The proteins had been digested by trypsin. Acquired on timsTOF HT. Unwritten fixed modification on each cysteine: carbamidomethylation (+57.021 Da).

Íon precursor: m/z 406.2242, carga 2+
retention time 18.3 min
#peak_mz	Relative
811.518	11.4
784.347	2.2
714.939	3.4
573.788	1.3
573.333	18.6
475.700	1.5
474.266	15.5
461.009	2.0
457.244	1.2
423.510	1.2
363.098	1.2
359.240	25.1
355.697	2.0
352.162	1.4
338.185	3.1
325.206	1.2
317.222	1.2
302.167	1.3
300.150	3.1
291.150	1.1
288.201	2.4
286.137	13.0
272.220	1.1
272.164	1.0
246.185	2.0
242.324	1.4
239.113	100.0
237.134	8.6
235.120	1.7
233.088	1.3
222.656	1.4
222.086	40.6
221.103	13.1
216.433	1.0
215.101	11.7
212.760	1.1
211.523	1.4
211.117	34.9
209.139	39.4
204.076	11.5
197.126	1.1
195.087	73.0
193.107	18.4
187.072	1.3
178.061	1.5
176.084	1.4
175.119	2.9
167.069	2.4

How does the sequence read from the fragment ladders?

A precursor at m/z 406.2242 with charge 2+ means a neutral mass of 810.434 Da.

From the C-terminus, the y series, with water plus one proton (19.018) as its origin:
y1 175.119: +156.101 = R
y2 288.201: +113.082 = L/I
y3 359.240: +71.039 = A
y4 474.266: +115.026 = D
y5 573.333: +99.067 = V
Between the last y ion and the whole peptide (MH+): 238.11 = a gap that fits H + T (order open)

Starting from a proton (1.007), the b series reads from the N-terminus:
b2 239.113: +238.106 = a gap that fits H + T (order open)
b3 338.185: +99.072 = V

These singly charged ions give only part of the sequence: [238.106]VDALR. L = Leu or Ile.

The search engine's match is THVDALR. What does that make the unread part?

Gap 238.106 -> TH (238.107)
Calculated mass 810.435 Da; observed 810.434 Da.

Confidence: very strong
Annotation:
175.119	y1
187.072	int(DA)
209.139	int(HV-CO)
211.117	a2
215.101	int(VD)
221.103	b2-H2O
237.134	int(HV)
239.113	b2
286.137	int(VDA)
288.201	y2
338.185	b3
352.162	int(HVD)
355.697	y6++
359.240	y3
457.244	y4-NH3
474.266	y4
573.333	y5